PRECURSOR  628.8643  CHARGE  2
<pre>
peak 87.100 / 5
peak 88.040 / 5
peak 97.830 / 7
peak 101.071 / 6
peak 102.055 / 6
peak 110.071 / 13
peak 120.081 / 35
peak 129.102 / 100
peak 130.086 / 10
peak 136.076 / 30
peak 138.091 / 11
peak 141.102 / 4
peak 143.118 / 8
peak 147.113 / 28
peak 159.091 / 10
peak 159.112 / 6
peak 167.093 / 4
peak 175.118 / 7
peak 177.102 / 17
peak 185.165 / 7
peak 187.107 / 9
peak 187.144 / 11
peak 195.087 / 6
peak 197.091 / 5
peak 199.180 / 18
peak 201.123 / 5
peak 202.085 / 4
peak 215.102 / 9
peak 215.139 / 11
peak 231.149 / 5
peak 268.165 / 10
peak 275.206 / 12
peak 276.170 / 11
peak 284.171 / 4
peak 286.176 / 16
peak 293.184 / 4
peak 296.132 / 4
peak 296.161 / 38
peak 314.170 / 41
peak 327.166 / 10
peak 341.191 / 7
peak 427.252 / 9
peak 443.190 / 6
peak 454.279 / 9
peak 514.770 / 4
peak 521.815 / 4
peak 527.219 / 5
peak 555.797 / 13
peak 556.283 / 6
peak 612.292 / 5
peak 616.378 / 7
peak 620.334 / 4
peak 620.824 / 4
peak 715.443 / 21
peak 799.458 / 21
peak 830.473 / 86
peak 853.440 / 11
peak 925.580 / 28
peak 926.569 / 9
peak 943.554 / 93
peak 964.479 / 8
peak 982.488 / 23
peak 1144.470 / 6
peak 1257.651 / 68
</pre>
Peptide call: (+27.99)-VSVIDVNNIKK - 75% / VS(+27.99)VIDVNNIKK - 10%
These differ only in where the modification sits.
Protein match: Ppx/GppA phosphatase family protein (SAMN05444388_10119, A0A1M5FMY7)
Position in protein: 42-52
Protein's organism: Flavobacterium johnsoniae
Ions assigned, taking the likeliest candidate: 88.04: D immonium | 129.10: y1-H2O | 130.09: y1-NH3 | 147.11: y1 | 187.11: a2 | 197.09: b2-H2O | 215.10: b2 | 275.21: y2 | 286.18: a3 | 296.16: b3-H2O | 314.17: b3 | 427.25: b4 | 443.19: internal DVNN | 521.82: y9(2+) | 616.38: y5 | 715.44: y6 | 830.47: y7 | 943.55: y8

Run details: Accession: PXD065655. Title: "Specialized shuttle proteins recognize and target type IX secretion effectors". The analysed material came from Flavobacterium johnsoniae. Experimental condition: strain: CJ1827 (streptomycin-resistant derivative of ATCC 17061); material: cell lysate; medium: Casitone Yeast Extract (CYE); extract: anti-GFP co-immunoprecipitation after DSSO cross-linking. Proteins were digested with trypsin. The peptides were measured on Q Exactive Plus. The peak lists were processed by MaxQuant, which moves fragments of known charge to their 1+ m/z.